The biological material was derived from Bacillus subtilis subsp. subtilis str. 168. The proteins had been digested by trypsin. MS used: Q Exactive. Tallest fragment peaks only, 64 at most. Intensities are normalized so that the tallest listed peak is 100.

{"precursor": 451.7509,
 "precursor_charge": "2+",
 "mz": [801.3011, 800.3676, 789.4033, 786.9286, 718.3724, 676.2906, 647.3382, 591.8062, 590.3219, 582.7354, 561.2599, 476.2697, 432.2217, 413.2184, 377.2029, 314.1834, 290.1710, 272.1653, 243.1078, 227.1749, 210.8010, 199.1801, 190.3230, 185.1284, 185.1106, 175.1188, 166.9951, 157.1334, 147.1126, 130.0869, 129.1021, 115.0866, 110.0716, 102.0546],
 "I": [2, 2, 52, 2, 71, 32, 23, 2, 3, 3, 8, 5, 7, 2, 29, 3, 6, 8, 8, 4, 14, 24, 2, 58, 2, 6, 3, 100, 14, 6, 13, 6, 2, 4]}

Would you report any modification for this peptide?
Yes, the peptide carries methylation on E8.

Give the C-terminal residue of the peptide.
K = lysine.

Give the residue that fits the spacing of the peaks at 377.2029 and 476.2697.
Observed 99.0668, residue mass 99.0684, matched to valine (V).

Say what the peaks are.
y1-H2O (129.1021), y1-NH3 (130.0869), y1 (147.1126), a2 (157.1334), b2 (185.1284), internal-AGN (243.1078), y2 (290.1710), y3 (377.2029), y4 (476.2697), y6 (647.3382), y7 (718.3724), y8 (789.4033)

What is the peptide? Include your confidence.
LAAGNVSE[Methyl]K (0.90)

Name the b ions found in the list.
b2.

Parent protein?
NADH dehydrogenase-like protein YjlD (yjlD, P80861), residues 50 to 58.

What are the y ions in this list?
y1, y2, y3, y4, y6, y7 and y8.

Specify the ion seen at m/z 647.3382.
m/z 647.3382 is labelled y6, which refers to the last 6 residues (GNVSEK), charge 1+.